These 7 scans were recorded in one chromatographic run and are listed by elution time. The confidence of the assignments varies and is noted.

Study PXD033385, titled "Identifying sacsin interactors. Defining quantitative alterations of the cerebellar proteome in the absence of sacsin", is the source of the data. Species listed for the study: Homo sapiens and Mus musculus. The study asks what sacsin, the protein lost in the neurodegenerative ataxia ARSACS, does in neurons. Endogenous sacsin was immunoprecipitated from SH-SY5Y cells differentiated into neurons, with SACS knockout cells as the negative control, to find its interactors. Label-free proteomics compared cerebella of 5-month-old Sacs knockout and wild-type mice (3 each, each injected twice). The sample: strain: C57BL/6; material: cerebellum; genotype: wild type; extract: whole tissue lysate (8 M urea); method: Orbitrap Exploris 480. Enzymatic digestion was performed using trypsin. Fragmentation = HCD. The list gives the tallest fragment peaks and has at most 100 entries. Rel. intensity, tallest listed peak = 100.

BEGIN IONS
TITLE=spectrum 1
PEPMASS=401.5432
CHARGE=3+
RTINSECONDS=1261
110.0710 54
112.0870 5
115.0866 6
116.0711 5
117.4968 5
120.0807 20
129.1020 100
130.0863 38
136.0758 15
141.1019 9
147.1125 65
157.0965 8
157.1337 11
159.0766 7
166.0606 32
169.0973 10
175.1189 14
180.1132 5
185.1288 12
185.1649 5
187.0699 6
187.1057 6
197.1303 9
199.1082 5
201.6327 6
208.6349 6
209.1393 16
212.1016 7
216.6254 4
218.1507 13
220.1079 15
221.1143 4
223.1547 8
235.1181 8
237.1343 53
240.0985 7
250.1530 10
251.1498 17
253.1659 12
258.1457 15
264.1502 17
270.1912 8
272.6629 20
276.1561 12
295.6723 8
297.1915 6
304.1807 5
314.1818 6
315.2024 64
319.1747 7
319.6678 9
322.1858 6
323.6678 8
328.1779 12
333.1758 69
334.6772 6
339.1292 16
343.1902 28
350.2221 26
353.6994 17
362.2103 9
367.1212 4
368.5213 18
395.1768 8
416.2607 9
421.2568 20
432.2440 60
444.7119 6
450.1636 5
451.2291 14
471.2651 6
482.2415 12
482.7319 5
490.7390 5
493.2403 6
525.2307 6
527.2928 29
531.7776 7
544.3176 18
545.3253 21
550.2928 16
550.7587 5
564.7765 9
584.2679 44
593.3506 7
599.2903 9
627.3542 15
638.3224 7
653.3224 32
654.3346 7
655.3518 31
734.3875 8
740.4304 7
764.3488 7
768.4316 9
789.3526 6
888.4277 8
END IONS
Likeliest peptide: VHLAEPSGD(-18.01)PAK
Conf.: moderate, 80%
Alternatives: VHLAEPS(-18.01)GDPAK (very weak, 5%)
Same sequence; the site is what is uncertain.
Species: Mus musculus | Measured neutral mass: 1201.608 Da
Peak annotations for the first candidate: 110.0710: Imm-H; 129.1020: y1-H2O; 130.0863: y1-NH3; 147.1125: y1; 209.1393: a2; 218.1507: y2; 237.1343: b2; 297.1915: y3-H2O; 315.2024: y3; 322.1858: internal-HLA; 339.1292: internal-PSGD(-18.01); 350.2221: b3; 368.5213: y11^3; 421.2568: b4; 444.7119: b9^2; 451.2291: y5-H2O; 493.2403: b10^2; 550.2928: b5; 653.3224: y7; 734.3875: b7; 764.3488: y8-H2O; 888.4277: b9

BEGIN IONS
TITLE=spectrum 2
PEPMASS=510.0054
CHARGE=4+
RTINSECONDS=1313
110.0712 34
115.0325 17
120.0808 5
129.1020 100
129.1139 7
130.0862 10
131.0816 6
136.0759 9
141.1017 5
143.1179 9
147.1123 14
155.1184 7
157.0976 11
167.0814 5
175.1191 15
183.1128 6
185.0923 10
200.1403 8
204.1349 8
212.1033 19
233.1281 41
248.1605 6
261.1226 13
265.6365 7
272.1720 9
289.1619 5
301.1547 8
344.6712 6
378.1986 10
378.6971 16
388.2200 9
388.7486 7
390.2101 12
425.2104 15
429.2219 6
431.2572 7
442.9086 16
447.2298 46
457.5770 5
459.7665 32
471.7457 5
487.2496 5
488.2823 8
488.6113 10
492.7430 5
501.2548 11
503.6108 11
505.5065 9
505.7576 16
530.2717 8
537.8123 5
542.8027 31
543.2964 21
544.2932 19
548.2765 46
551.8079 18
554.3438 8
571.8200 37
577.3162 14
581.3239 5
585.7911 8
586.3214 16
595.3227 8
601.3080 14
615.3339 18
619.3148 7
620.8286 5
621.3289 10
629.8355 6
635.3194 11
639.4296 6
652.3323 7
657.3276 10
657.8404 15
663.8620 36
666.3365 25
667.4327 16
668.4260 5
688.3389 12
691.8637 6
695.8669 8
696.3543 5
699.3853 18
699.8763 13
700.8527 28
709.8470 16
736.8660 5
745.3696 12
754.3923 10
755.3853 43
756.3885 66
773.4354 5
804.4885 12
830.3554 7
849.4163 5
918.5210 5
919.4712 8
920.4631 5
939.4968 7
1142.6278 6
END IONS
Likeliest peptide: RVLGQLHGGPSSC(+57.02)S(-18.01)ATGTNR
Conf.: moderate, 70%
Alternatives: RVLGQLHGGPS(-18.01)SC(+57.02)SATGTNR (very weak, 10%); RVLGQLHGGPSS(-18.01)C(+57.02)SATGTNR (very weak, 10%)
Same sequence; the site is what is uncertain.
Species: Achromobacter lyticus | Measured neutral mass: 2035.992 Da
Peak annotations for the first candidate: 110.0712: Imm-H; 120.0808: b2-NH3^2; 129.1139: a1; 175.1191: y1; 212.1033: internal-GGP; 265.6365: y5-H2O^2; 289.1619: y2; 301.1547: y6-H2O^2; 344.6712: y7^2; 390.2101: y3; 429.2219: y4-H2O; 431.2572: b8^2; 447.2298: y4; 459.7665: b9^2; 505.5065: precursor-H2O^4; 505.7576: precursor-NH3^4; 530.2717: y5-H2O; 542.8027: b11-H2O^2; 543.2964: b11-NH3^2; 548.2765: y5; 551.8079: b11^2; 554.3438: b5; 586.3214: b12-H2O^2; 595.3227: b12^2; 601.3080: y6-H2O; 619.3148: y6; 639.4296: a6; 666.3365: b13-H2O^2; 667.4327: b6; 688.3389: y7; 700.8527: b14-H2O^2; 709.8470: b14^2; 736.8660: b15-NH3^2; 745.3696: b15^2; 804.4885: b7; 830.3554: y8-H2O; 918.5210: b9

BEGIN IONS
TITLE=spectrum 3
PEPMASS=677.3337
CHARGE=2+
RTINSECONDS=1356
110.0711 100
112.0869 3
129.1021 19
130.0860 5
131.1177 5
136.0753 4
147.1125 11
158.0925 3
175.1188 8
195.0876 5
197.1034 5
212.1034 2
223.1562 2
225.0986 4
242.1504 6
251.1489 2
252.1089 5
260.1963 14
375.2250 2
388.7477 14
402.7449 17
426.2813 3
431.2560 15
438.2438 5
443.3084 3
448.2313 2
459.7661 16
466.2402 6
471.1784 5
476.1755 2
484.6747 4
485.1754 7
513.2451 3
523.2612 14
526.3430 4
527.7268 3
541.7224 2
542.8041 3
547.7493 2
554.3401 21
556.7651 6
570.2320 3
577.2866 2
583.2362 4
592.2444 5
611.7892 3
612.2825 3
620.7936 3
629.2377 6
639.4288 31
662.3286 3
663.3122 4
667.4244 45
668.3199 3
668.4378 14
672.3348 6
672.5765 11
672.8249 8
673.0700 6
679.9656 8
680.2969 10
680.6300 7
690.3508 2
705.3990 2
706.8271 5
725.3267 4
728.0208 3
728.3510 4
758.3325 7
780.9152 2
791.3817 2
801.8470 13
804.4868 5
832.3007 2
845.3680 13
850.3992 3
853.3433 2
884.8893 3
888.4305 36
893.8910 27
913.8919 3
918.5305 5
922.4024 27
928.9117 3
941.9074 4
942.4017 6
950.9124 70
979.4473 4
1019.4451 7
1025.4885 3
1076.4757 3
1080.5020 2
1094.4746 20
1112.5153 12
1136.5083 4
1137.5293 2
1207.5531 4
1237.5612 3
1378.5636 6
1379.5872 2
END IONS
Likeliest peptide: IQSHPESAEDLK
Conf.: very strong, 99%
Share of listed intensity explained: 33% | Species: Mus musculus | Measured neutral mass: 1352.653 Da
Peak annotations: 110.0711: Imm-H; 129.1021: y1-H2O; 130.0860: y1-NH3; 147.1125: y1; 242.1504: b2; 260.1963: y2; 375.2250: y3; 438.2438: a4; 448.2313: b4-H2O; 466.2402: b4; 513.2451: y9^2; 547.7493: b10^2; 556.7651: y10^2; 611.7892: y11-H2O^2; 612.2825: y11-NH3^2; 620.7936: y11^2; 629.2377: internal-PESAED; 662.3286: y6; 668.3199: precursor-H2O^2; 791.3817: y7; 850.3992: b8; 888.4305: y8; 979.4473: b9; 1025.4885: y9; 1076.4757: b10-H2O; 1094.4746: b10; 1112.5153: y10; 1207.5531: b11

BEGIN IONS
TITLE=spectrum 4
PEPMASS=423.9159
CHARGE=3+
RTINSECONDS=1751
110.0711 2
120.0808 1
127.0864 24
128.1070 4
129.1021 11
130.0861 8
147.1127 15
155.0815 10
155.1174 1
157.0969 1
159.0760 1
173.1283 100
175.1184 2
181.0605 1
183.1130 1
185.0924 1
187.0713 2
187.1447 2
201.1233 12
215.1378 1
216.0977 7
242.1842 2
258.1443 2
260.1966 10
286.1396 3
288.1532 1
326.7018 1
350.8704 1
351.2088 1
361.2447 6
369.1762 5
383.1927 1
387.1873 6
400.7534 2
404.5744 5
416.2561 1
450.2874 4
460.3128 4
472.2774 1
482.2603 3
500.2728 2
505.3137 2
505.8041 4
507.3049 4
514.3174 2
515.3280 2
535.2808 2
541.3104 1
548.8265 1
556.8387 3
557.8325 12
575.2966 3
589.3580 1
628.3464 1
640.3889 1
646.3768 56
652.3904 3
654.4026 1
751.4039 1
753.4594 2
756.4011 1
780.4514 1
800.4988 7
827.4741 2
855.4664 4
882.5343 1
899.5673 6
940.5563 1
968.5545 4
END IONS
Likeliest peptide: GPSQVGDRLVLK picked at isotope +1
Conf.: very strong, 99%
Share of listed intensity explained: 31% | Measured neutral mass: 1268.726 Da (M+1 peak)
Peak annotations: 127.0864: a2; 129.1021: y1-H2O; 130.0861: y1-NH3; 147.1127: y1; 155.0815: b2; 242.1842: y2-H2O; 260.1966: y2; 400.7534: y7^2; 404.5744: y11^3; 450.2874: y8^2; 505.3137: y9-H2O^2; 505.8041: y9-NH3^2; 514.3174: y9^2; 548.8265: y10-H2O^2; 557.8325: y10^2; 800.4988: y7; 882.5343: y8-NH3; 899.5673: y8

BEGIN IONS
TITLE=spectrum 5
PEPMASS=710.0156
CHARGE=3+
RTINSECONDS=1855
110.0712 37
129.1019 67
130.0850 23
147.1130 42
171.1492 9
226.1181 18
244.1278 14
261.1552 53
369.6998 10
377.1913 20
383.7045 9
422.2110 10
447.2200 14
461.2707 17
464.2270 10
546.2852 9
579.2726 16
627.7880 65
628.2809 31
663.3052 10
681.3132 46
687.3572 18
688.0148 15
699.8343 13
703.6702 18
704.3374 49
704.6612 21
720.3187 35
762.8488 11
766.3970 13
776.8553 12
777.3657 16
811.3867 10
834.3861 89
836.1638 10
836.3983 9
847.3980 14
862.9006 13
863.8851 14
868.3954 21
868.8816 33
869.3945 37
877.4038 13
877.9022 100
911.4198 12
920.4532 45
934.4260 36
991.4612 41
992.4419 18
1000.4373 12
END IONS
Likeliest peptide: MPPRRDAMPSDANLN(+0.98)SINK
Conf.: moderate, 70%
Alternatives: MPPRRDAMPSDAN(+0.98)LNSINK (very weak, 10%)
Same sequence; the site is what is uncertain.
Measured neutral mass: 2127.025 Da
Peak annotations for the first candidate: 129.1019: y1-H2O; 130.0850: y1-NH3; 147.1130: y1; 244.1278: y2-NH3; 261.1552: y2; 377.1913: b6^2; 461.2707: y4; 627.7880: b11^2; 663.3052: b12^2; 704.3374: precursor-NH3^3; 720.3187: b13^2; 834.3861: b15^2; 868.8816: b16-H2O^2; 869.3945: b16-NH3^2; 877.9022: b16^2; 934.4260: b17^2; 991.4612: b18^2

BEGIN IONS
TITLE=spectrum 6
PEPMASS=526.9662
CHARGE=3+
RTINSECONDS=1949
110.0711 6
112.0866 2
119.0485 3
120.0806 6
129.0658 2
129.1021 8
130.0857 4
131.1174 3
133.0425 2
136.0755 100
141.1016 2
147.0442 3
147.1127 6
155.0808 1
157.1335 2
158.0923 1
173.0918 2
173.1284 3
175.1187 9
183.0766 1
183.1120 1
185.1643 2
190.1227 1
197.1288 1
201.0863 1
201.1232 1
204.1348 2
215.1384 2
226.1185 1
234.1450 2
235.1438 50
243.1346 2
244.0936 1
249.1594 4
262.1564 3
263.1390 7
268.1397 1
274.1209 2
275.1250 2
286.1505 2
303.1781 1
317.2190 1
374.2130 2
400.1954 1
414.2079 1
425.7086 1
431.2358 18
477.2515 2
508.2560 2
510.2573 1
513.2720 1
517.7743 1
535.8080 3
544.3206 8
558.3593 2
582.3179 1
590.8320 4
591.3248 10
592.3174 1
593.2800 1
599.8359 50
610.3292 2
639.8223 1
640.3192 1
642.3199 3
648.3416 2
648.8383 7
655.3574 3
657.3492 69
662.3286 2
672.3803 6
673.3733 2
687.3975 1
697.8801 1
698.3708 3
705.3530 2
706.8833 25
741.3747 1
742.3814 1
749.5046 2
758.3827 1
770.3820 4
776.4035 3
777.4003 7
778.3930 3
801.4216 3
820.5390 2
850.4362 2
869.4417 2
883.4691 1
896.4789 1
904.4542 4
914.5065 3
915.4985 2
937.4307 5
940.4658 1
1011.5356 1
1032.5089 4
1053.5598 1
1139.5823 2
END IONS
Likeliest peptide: YVDKRLEQLGAQR picked at isotope +3
Conf.: strong, 90%
Share of listed intensity explained: 41% | Species: Homo sapiens | Measured neutral mass: 1577.877 Da (M+3 peak)
Peak annotations: 112.0866: Imm-R-NH3; 129.0658: internal-GA; 136.0755: Imm-Y; 158.0923: y1-NH3; 175.1187: y1; 215.1384: internal-LE-CO; 235.1438: a2; 243.1346: internal-LE; 263.1390: b2; 286.1505: y2-NH3; 303.1781: y2; 374.2130: y3; 414.2079: y4-NH3; 431.2358: y4; 535.8080: y9^2; 544.3206: y5; 655.3574: y6-NH3; 672.3803: y6; 801.4216: y7; 914.5065: y8

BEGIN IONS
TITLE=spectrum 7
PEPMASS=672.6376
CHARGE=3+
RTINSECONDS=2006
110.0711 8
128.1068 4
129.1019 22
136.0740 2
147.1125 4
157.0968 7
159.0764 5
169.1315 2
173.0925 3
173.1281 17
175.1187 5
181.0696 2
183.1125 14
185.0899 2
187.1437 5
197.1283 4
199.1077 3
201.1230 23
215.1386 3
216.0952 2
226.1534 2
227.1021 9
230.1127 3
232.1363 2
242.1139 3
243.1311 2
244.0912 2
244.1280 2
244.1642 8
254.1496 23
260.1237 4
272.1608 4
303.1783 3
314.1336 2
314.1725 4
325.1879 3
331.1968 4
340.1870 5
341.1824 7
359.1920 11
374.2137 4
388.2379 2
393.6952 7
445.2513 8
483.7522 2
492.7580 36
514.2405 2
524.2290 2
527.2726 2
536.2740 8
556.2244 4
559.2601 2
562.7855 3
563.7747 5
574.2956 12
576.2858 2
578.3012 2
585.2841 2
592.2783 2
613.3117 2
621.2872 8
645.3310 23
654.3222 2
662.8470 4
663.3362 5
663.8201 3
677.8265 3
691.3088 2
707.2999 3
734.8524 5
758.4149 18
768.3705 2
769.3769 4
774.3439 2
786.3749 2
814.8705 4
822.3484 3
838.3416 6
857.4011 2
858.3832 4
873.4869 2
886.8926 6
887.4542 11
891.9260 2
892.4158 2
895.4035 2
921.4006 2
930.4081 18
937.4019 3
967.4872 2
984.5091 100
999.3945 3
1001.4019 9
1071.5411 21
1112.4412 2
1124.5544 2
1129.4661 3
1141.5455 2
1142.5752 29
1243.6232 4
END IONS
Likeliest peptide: unidentified
Measured neutral mass: 2014.891 Da